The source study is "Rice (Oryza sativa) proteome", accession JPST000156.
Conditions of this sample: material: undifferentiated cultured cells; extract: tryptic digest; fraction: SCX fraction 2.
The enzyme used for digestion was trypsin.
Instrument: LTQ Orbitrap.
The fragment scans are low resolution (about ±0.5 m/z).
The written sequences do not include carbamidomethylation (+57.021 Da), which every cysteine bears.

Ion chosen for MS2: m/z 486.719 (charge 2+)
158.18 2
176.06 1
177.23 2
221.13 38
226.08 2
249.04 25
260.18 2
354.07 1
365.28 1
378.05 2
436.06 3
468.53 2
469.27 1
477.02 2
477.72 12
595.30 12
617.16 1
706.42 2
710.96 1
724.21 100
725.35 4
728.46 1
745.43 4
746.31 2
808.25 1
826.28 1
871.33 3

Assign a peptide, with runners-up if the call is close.
TFEDDFAK
Chance of being right: 0.99
Other candidates: none

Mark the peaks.
  724.21 y(6)
  221.13 a(2)
  249.04 b(2)
  477.72 p-H2O++
  595.30 y(5)
  725.35 y(6) isotope
  871.33 y(7)
  436.06 y(7)++
  378.05 b(3)
  826.28 b(7)

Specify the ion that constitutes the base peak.
For m/z 724.21, the assignment is y(6): the last 6 residues (EDDFAK), charge 1+.

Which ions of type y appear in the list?
y5, y6 and y7.